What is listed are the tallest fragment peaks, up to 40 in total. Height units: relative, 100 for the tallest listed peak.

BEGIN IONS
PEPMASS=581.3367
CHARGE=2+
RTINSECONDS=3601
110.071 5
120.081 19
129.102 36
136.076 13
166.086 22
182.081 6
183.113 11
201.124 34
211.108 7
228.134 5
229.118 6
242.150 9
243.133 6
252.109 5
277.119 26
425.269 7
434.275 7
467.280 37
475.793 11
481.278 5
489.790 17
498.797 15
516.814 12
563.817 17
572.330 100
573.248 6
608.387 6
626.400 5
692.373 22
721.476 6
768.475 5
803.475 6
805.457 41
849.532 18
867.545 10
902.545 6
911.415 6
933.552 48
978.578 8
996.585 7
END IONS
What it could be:
#1 EVKLRLQEF [very strong]
PTMs: none
Precursor mass error: +3.0 ppm
Explained intensity: 77%
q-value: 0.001
Source protein: Histone deacetylase 5 (HDAC5, Q9UQL6)
Taxon: Homo sapiens
Order taken from the database: L6-Q7
Peak assignments: 572.330 p-H2O 2+ | 933.552 y(7) | 805.457 y(6) | 467.280 y(7) 2+ | 201.124 a(2) | 277.119 y(2)-H2O | 166.086 y(1) | 692.373 y(5) | 120.081 immonium F | 849.532 b(7)-H2O | 489.790 b(8)-H2O 2+ | 498.797 b(8) 2+ | 516.814 y(8) 2+ | 867.545 b(7) | 242.150 int. LQ | 978.578 b(8)-H2O | 434.275 b(7) 2+ | 425.269 b(7)-H2O 2+ | 211.108 b(2)-H2O | 996.585 b(8) | 721.476 b(6)-H2O | 608.387 b(5)-H2O | 229.118 b(2) | 626.400 b(5)

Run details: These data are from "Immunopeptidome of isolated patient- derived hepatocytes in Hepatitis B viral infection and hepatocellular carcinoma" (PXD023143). Species sampled: Homo sapiens. Recorded for this sample: extract: HLA-I bound peptides (immunoprecipitation). No protease was used to prepare these peptides. Peptides were fragmented with HCD and the spectra were recorded on Orbitrap Fusion Lumos.